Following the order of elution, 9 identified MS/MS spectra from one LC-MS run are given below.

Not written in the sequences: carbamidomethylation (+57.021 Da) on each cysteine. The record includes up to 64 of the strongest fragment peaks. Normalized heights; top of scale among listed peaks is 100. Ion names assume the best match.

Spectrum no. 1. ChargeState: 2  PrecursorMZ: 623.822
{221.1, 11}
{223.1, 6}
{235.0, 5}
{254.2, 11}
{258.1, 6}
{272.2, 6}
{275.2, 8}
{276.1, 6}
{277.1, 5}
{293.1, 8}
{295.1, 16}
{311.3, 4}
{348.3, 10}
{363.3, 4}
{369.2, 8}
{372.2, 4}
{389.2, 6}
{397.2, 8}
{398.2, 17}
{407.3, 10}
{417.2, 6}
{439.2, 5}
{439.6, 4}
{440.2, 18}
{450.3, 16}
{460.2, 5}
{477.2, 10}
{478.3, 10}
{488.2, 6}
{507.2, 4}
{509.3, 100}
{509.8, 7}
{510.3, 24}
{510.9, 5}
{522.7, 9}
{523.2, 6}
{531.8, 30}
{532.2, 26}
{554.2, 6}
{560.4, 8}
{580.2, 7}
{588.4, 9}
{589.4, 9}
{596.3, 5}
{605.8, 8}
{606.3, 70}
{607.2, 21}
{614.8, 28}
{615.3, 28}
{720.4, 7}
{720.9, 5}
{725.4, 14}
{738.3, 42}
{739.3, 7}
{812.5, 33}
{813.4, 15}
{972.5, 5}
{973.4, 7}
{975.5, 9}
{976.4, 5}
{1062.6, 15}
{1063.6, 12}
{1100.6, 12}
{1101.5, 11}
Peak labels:
y2 +KK 275.2
y4 +PH 509.3
y6 +TD 725.4
y6++ 363.3
y7 +S 812.5
y8 +Y 975.5
y8++ 488.2
y9 +S 1062.6
y9++ 531.8
y10++ +L 588.4
b3 +ALS 272.2
b7 738.3
b9 +PH 972.5
b10 +K 1100.6
y2-NH3 258.1
b3-H2O 254.2
b4-H2O 417.2
b7-H2O 720.4
a4 407.3
prec-H2O++ 614.8
b7 isotope 739.3
y7 isotope 813.4
y8 isotope 976.4
y9 isotope 1063.6
b10 isotope 1101.5
Peptide call: ALSYSTDPHKK
Confidence: 99%
Other possibilities: n/a
Calculated monoisotopic mass: 1245.6354 Da | Source protein: Uncharacterized protein (AB1Y20_020885, A0AB34JUU1)

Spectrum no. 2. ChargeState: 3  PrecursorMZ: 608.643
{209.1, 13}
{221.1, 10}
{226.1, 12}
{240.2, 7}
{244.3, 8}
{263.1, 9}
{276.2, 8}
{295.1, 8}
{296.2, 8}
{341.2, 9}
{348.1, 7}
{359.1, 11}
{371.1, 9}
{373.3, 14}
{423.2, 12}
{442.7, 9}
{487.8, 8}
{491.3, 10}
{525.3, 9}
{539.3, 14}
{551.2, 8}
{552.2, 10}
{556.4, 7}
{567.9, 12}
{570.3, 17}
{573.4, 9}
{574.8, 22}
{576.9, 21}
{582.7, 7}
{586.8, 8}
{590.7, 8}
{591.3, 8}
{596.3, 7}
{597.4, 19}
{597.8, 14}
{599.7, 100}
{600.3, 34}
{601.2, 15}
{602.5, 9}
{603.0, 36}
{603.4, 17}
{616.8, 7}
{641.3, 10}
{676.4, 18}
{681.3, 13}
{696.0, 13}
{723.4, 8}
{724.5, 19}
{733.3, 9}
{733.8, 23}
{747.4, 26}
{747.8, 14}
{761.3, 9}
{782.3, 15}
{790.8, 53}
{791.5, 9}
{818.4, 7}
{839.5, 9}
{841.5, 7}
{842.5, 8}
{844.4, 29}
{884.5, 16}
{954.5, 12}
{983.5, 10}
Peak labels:
y5 491.3
y7 +AN 676.4
y8 +A 747.4
y9 +H 884.5
y9++ 442.7
y10 +V 983.5
y12++ +PL 597.4
y13++ +S 641.3
y15++ +GQ 733.8
y16++ +D 790.8
b2 +DK 244.3
b3 +D 359.1
b8 841.5
b10++ +VH 539.3
b11++ +A 574.8
b17++ 839.5
y4-NH3 373.3
b2-H2O 226.1
b3-H2O 341.2
prec-H2O+++ 603.0
Peptide call: DKDGQSPLVHAANTGSVK
Confidence: 99%
Other possibilities: n/a
Calculated monoisotopic mass: 1822.9173 Da | Source protein: Uncharacterized protein (AB1Y20_011381, A0AB34INS0)

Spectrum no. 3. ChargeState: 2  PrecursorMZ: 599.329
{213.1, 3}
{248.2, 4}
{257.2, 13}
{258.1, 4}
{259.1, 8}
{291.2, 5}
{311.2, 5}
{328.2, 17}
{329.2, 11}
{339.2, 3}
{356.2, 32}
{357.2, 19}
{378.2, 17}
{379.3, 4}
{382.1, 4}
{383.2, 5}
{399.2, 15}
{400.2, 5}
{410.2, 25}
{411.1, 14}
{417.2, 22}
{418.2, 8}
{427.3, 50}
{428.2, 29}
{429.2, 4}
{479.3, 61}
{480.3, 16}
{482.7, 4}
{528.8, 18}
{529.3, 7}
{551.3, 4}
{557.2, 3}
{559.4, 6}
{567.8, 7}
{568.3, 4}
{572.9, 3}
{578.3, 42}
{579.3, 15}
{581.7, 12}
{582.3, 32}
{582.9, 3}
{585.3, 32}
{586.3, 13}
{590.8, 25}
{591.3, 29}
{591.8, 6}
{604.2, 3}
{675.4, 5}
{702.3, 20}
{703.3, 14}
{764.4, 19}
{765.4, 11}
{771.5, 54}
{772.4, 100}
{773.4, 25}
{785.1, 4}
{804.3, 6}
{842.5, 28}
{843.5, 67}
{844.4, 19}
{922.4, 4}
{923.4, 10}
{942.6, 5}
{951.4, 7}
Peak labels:
y2 +TK 248.2
y8 771.5
y9 +A 842.5
b3 +AAN 257.2
b4 +V 356.2
b5 +A 427.3
b4-NH3 339.2
b5-NH3 410.2
a4 328.2
a5 399.2
Peptide call: AANVAPNAAGITK
Confidence: 90%
Other possibilities: n/a
Calculated monoisotopic mass: 1196.6513 Da | Source protein: Calcineurin-like phosphoesterase domain-containing protein (AB1Y20_015068, A0AB34JXC5)

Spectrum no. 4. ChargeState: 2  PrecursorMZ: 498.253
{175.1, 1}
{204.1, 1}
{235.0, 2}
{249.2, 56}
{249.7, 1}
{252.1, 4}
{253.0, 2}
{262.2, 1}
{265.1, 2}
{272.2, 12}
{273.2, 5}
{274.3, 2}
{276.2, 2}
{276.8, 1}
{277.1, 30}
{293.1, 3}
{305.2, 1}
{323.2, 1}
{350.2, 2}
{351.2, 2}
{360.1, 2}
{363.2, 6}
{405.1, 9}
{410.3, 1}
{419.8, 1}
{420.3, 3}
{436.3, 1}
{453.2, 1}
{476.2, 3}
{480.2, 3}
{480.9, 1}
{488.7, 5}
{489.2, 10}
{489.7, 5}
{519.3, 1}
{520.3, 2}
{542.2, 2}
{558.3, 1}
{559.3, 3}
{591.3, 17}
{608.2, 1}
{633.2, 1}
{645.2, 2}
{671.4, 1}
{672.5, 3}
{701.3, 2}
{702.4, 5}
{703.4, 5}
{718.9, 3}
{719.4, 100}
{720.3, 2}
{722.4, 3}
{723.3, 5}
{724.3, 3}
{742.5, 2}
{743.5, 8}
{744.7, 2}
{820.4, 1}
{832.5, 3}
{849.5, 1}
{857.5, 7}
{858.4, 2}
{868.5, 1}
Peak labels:
y3 +SEK 363.2
y4 +L 476.2
y5 +D 591.3
y6 +Q 719.4
y7 +I 832.5
b2 +YI 277.1
b3 +Q 405.1
b4 +D 520.3
b6 +LS 720.3
y6-H2O 701.3
a2 249.2
prec-H2O++ 489.2
Peptide call: YIQDLSEK
Confidence: 99%
Other possibilities: n/a
Calculated monoisotopic mass: 994.4971 Da | Source protein: ABC transporter domain-containing protein (AB1Y20_005507, A0AB34J6F6)

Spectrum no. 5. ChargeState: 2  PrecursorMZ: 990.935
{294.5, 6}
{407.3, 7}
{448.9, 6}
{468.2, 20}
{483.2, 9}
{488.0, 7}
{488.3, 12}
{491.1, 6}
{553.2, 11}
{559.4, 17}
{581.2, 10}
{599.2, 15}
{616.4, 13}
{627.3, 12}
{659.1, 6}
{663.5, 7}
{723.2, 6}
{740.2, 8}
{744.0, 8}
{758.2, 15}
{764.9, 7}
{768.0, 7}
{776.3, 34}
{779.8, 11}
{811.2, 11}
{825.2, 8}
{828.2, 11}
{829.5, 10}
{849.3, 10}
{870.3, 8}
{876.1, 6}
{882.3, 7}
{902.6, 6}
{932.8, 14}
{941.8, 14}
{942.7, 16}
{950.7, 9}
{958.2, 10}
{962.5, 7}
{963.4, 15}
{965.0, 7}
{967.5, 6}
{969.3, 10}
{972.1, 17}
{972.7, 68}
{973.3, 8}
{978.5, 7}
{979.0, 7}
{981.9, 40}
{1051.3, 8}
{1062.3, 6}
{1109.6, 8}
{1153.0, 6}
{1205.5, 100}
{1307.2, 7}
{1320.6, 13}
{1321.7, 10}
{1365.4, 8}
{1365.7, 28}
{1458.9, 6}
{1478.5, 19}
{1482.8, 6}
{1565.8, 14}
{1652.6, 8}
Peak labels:
y4 488.3
y5 +A 559.4
y10 1051.3
y12 +PG 1205.5
y13 +C 1365.7
y14 +L 1478.5
y15 +S 1565.8
y16 +S 1652.6
y17++ +S 870.3
b6 616.4
b7 +C 776.3
b6-NH3 599.2
b7-H2O 758.2
prec-H2O++ 981.9
Peptide call: QISSSLCPGGTSSCAPESR
Confidence: 99%
Other possibilities: n/a
Calculated monoisotopic mass: 1979.8677 Da | Source protein: Calmodulin (AB1Y20_006987, A0AB34IZV6)

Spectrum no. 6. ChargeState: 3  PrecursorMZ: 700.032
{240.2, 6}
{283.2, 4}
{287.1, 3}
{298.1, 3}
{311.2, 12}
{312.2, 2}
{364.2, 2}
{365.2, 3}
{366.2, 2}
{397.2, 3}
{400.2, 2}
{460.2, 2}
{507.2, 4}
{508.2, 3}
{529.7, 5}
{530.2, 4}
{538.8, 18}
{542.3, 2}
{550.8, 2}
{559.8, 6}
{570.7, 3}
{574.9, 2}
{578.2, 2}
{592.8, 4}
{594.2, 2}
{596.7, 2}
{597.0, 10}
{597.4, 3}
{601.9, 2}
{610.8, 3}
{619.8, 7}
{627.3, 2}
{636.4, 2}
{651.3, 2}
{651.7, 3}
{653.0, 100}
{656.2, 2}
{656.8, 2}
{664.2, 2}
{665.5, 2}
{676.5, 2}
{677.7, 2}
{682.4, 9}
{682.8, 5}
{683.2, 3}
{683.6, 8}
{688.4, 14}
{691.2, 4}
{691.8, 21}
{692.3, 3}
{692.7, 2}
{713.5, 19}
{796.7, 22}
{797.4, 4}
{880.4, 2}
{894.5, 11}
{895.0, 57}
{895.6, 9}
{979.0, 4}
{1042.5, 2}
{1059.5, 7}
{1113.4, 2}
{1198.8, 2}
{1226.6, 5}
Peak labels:
y17++ 796.7
y19++ +PV 894.5
y19+++ 597.0
y21+++ +PA 653.0
b3 +AAP 240.2
b4 +A 311.2
b6 +PV 507.2
y15-H2O++ or b8-NH3 688.4
Peptide call: AAPAPVPTPAAPTGGVSAEHATK
Confidence: 90%
Other possibilities: n/a
Calculated monoisotopic mass: 2097.0855 Da | Source protein: Uncharacterized protein (AB1Y20_006965, A0AB34J1V7)

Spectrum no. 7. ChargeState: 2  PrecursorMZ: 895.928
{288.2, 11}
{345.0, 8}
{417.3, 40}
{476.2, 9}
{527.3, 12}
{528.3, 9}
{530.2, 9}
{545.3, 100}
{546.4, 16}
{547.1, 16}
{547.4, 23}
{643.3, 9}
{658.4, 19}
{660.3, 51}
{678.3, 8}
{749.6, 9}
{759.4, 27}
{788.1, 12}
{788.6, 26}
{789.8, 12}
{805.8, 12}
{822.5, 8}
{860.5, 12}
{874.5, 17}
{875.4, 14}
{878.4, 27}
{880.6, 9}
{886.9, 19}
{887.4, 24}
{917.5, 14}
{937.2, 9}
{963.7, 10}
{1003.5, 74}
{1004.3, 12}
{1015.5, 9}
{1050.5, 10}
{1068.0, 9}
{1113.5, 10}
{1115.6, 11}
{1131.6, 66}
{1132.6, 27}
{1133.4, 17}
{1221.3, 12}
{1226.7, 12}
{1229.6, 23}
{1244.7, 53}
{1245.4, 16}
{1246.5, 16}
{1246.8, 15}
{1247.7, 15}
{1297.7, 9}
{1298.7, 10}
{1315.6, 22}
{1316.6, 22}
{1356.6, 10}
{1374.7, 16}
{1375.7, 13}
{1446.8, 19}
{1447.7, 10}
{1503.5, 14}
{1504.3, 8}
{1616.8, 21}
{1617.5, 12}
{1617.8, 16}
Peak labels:
y2 +LR 288.2
y3 +E 417.3
y4 +Q 545.3
y5 +L 658.4
y6 +T 759.4
y7 +D 874.5
y8 +E 1003.5
y9 +Q 1131.6
y10 +L 1244.7
y11 +A 1315.6
y12 +M 1446.8
b3 +DTQ 345.0
b4 +M 476.2
b5 +A 547.4
b6 +L 660.3
b8 +QE 917.5
b11 +DTL 1246.5
b12 +Q 1374.7
b13 +E 1503.5
b14 +L 1616.8
y4-H2O 527.3
y10-H2O 1226.7
y11-H2O 1297.7
y11-NH3 1298.7
b5-NH3 530.2
b6-NH3 643.3
b9-NH3 1015.5
b10-H2O 1115.6
b11-NH3 1229.6
b12-H2O 1356.6
prec-H2O++ 886.9
y4 isotope 546.4
y8 isotope 1004.3
y9 isotope 1132.6
y11 isotope 1316.6
b12 isotope 1375.7
y12 isotope 1447.7
Peptide call: DTQMALQEDTLQELR
Confidence: 99%
Other possibilities: n/a
Calculated monoisotopic mass: 1789.8516 Da | Source protein: Protein kinase domain-containing protein (AB1Y20_015849, A0AB34K454)

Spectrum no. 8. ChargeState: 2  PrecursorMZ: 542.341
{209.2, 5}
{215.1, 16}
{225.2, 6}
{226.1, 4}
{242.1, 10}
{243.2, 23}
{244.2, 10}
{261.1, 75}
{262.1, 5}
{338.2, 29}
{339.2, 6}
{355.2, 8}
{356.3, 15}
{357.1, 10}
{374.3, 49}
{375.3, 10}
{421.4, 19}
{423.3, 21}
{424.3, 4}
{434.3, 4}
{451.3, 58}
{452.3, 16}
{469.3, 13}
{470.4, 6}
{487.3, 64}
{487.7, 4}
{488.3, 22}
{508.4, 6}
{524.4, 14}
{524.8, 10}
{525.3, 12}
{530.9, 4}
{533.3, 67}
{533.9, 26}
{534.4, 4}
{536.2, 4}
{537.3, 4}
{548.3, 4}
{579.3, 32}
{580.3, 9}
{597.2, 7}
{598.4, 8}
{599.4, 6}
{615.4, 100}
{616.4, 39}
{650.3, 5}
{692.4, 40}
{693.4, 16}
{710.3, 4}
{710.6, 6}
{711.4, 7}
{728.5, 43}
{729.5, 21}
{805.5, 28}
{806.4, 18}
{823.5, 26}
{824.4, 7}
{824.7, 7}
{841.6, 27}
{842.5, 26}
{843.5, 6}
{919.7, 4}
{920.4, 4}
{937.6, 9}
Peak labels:
y2 +NK 261.1
y3 +L 374.3
y4 +I 487.3
y5 +Q 615.4
y6 +L 728.5
y7 +L 841.6
y7++ 421.4
b2 +EL 243.2
b3 +L 356.3
b4 +L 469.3
b7 +QIL 823.5
b8 +N 937.6
y5-NH3 598.4
y6-NH3 711.4
b2-H2O 225.2
b3-H2O 338.2
b4-H2O 451.3
b5-H2O 579.3
b6-H2O 692.4
b7-H2O 805.5
b8-H2O 919.7
a2 215.1
prec-H2O++ 533.3
y3 isotope 375.3
b4-H2O isotope 452.3
b5-H2O isotope 580.3
y5 isotope 616.4
y6 isotope 729.5
b7-H2O isotope 806.4
b7 isotope 824.4
Peptide call: ELLLQILNK
Confidence: 99%
Other possibilities: n/a
Calculated monoisotopic mass: 1082.6699 Da | Source protein: Uncharacterized protein (AB1Y20_010973, A0AB34IP25)

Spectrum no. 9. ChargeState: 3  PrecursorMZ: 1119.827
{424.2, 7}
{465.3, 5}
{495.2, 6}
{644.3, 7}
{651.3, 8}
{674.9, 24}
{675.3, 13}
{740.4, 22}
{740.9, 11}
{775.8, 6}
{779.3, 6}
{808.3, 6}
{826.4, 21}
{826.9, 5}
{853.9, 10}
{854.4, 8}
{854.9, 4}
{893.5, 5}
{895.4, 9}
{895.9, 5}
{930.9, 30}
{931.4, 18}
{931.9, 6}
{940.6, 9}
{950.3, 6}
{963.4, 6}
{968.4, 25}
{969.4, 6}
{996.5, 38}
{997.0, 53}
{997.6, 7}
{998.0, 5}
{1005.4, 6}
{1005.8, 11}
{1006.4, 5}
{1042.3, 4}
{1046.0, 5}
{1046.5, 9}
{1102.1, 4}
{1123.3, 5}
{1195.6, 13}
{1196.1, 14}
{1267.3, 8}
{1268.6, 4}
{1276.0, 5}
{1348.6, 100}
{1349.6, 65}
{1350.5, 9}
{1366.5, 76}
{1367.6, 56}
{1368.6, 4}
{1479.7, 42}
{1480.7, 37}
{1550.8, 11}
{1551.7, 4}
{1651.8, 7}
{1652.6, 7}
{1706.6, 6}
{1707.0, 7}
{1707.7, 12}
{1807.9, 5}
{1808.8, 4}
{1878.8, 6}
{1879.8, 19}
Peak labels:
y5 465.3
y7 +DA 651.3
y8 +Q 779.3
y10 +AL 963.4
y13 +PQC 1348.6
y13++ 674.9
y14 +M 1479.7
y14++ 740.4
y15 +A 1550.8
y16 +T 1651.8
y16++ 826.4
y20++ 996.5
y21++ +V 1046.0
y24++ +PSD 1195.6
b7 808.3
b8 +C 968.4
b12 1366.5
b16++ 853.9
b18 +TA 1878.8
b19++ +M 1005.8
b18-H2O++ 930.9
b17-H2O++ or y18-H2O++ 895.4
b8 isotope 969.4
y13 isotope 1349.6
b12 isotope 1367.6
y14 isotope 1480.7
y15 isotope 1551.7
Peptide call: CTGLFQTCPSDVPSGVTAMPQCALQDASSGSK
Confidence: 90%
Other possibilities: n/a
Calculated monoisotopic mass: 3356.4781 Da

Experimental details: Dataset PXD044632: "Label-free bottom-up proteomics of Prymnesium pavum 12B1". Species sampled: Prymnesium parvum. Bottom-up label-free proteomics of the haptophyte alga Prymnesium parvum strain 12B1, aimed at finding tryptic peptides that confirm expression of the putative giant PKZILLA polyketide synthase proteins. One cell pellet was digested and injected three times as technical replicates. Recorded for this sample: strain: 12B1; material: lyophilized cell pellet; extract: tryptic peptides (urea/SDS lysate). Proteolysis: trypsin. MS instrument: Orbitrap Fusion | fragmentation: CID. Fragment masses are of low resolution, good to about 0.5 m/z.